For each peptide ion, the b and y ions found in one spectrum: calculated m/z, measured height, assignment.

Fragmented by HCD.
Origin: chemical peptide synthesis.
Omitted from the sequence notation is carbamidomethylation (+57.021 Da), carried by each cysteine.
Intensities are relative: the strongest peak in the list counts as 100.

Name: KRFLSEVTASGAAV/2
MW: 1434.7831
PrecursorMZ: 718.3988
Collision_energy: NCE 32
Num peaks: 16
118.086 26 y(1)
189.123 60 y(2)
404.214 11 y(5)
481.277 19 b(8)(2+)
516.795 29 b(9)(2+)
560.311 19 b(10)(2+)
588.822 43 b(11)(2+)
624.341 100 b(12)(2+)
659.859 40 b(13)(2+)
761.430 23 b(6)
860.499 27 b(7)
961.547 17 b(8)
1032.584 30 b(9)
1119.616 11 b(10)
1176.637 27 b(11)
1247.674 36 b(12)

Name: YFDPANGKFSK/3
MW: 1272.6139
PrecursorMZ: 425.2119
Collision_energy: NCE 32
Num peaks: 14
147.113 15 y(1)
234.145 15 y(2)
311.139 8 b(2)
340.690 2 y(6)(2+)
376.208 5 y(7)(2+)
381.213 20 y(3)
424.735 100 y(8)(2+)
426.166 8 b(3)
482.248 10 y(9)(2+)
509.308 5 y(4)
566.330 25 y(5)
680.373 43 y(6)
751.410 48 y(7)
848.462 30 y(8)

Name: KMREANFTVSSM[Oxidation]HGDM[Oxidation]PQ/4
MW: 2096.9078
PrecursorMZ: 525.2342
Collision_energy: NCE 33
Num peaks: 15
147.076 100 y(1)
244.129 64 y(2)
308.665 2 b(5)(2+)
365.687 8 b(6)(2+)
439.221 26 b(7)(2+)
489.745 53 b(8)(2+)
512.575 3 b(13)(3+)
539.279 25 b(9)(2+)
569.924 94 b(15)(3+)
582.795 5 b(10)(2+)
613.598 5 y(16)(3+)
616.324 2 b(5)
618.936 32 b(16)(3+)
626.311 3 b(11)(2+)
854.383 8 b(15)(2+)

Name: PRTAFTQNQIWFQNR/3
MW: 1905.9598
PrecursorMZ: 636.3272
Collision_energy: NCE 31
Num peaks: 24
175.119 24 y(1)
254.161 5 b(2)
289.162 4 y(2)
337.685 2 b(6)(2+)
375.688 2 y(5)(2+)
401.714 6 b(7)(2+)
417.220 13 y(3)
426.246 5 b(4)
458.735 13 b(8)(2+)
496.259 2 y(7)(2+)
522.765 18 b(9)(2+)
564.289 42 y(4)
573.314 18 b(5)
579.307 7 b(10)(2+)
672.346 2 b(11)(2+)
674.362 11 b(6)
750.368 100 y(5)
802.421 18 b(7)
863.452 30 y(6)
916.464 14 b(8)
991.511 6 y(7)
1044.522 16 b(9)
1105.554 5 y(8)
1157.606 5 b(10)